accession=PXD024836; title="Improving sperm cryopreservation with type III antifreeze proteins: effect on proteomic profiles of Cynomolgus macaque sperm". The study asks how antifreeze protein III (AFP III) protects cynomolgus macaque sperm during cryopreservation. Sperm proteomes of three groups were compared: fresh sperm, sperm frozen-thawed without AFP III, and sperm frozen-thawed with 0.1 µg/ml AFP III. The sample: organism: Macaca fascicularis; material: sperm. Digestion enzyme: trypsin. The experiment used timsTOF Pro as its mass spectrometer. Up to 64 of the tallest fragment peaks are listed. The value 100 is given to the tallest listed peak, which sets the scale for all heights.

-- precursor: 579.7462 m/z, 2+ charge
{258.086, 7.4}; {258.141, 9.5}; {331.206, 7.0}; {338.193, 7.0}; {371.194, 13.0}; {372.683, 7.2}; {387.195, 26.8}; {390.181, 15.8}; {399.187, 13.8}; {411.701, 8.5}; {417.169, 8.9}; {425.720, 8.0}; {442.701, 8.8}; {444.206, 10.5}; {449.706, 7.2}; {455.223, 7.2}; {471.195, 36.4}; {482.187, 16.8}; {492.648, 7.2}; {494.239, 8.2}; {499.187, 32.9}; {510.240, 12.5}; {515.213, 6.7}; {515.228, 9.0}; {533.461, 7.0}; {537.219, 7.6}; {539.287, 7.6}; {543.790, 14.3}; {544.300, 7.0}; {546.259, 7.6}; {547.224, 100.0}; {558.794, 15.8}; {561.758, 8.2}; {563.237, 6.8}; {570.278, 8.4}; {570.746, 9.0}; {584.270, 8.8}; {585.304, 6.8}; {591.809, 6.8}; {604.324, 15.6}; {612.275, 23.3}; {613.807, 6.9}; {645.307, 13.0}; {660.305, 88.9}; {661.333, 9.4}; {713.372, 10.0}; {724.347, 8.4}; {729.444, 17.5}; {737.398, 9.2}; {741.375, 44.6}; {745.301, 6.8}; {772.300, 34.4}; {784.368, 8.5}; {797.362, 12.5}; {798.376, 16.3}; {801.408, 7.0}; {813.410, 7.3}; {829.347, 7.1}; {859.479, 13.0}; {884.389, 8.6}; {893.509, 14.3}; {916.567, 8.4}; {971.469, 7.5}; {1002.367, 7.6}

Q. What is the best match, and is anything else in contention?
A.
1) (-17.03)-QYSHLC(+57.02)PDR (prob. 99%)

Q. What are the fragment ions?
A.
m/z 547.224: y4
m/z 660.305: y5
m/z 471.195: a4
m/z 772.300: b6
m/z 499.187: b4
m/z 387.195: y3
m/z 612.275: b5
m/z 390.181: y6-H2O^2
m/z 399.187: y6^2
m/z 797.362: y6
m/z 515.228: y8-H2O^2
m/z 570.746: prec-H2O^2
m/z 442.701: y7^2
m/z 884.389: y7
m/z 258.086: int. C(+57.02)P